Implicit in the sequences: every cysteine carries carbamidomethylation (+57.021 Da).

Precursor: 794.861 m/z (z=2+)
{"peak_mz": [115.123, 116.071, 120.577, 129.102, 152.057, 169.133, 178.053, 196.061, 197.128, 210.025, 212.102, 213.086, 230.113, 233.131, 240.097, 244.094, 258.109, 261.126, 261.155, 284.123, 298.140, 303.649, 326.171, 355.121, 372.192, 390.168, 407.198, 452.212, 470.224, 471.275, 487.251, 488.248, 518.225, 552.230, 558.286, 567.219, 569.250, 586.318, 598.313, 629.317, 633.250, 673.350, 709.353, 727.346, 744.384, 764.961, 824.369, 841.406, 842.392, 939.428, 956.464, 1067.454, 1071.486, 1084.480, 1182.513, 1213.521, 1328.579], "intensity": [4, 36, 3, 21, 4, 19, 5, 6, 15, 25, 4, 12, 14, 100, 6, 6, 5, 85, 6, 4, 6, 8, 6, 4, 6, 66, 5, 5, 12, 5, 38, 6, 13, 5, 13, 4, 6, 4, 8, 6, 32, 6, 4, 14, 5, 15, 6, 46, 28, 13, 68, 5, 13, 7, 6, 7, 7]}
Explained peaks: 116.071 = y1 +P, 230.113 = y2 +N, 487.251 = y4 +KE, 586.318 = y5 +V, 673.350 = y6 +S, 744.384 = y7 +A, 956.464 = y9 +PD, 1071.486 = y10 +D, 1328.579 = y12 +EQ, 261.126 = b2 +M[Oxidation]L, 390.168 = b3 +E, 518.225 = b4 +Q, 633.250 = b5 +D, 212.102 = y2-H2O, 213.086 = y2-NH3, 470.224 = y4-NH3, 841.406 = y8-H2O, 842.392 = y8-NH3, 939.428 = y9-NH3, 1182.513 = y11-NH3, 197.128 = b2-CH4SO, 326.171 = b3-CH4SO, 569.250 = b5-CH4SO, 1213.521 = b11-NH3, 233.131 = a2, 240.097 = EQ-H2O internal, 244.094 = QD internal, 258.109 = EQ internal, 284.123 = PDA internal, 598.313 = PDASVK internal
First choice: M[Oxidation]LEQDPDASVKENP
Assignment confidence: high, 99%
Alternatives: none close
PTMs: oxidation on M1
Formula: C65H105N17O27S
Monoisotopic mass: 1587.7087 Da
Matched intensity: 76%
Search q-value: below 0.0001
Source protein: Condensation domain-containing protein involved in non-ribosomal peptide synthesis (RAM_31960, A0A9R0UBM4)
Position in protein: 542-555
Protein's organism: Amycolatopsis mediterranei

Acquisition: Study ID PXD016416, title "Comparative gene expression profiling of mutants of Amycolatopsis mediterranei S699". Sampled organism(s): Amycolatopsis mediterranei S699. The protein sample was treated with trypsin for digestion. Note that the instrument was Q Exactive.